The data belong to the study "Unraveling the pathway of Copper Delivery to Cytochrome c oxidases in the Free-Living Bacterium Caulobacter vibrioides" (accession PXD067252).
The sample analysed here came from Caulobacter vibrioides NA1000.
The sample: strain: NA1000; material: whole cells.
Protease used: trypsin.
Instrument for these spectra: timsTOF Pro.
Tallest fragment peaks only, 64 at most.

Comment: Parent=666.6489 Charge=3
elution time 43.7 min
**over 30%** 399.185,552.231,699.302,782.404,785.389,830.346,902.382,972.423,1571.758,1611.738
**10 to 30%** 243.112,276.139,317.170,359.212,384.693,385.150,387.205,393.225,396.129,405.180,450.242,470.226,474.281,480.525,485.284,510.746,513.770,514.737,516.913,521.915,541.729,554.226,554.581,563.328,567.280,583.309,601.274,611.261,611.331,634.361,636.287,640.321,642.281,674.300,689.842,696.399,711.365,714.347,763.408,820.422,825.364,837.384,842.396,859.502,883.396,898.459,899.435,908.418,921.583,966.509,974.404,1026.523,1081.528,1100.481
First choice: AMLAPTEALQAAMFEEM(+15.99)K [90%]
Modifications: oxidation on M17; Formula: C86H140N20O28S3; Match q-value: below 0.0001
Identified fragments:
  552.23 y4
  699.30 y5
  830.35 y6
  972.42 y8
  1100.48 y9
  1611.74 y14
  387.21 b4
  714.35 b7
  785.39 b8
  898.46 b9
  1026.52 b10
  276.14 y2-H2O
  405.18 y3-H2O
  837.38 y7-CH4SO
  908.42 y8-CH4SO
  541.73 y9-H2O^2
  359.21 a4
  399.19 int(APTE)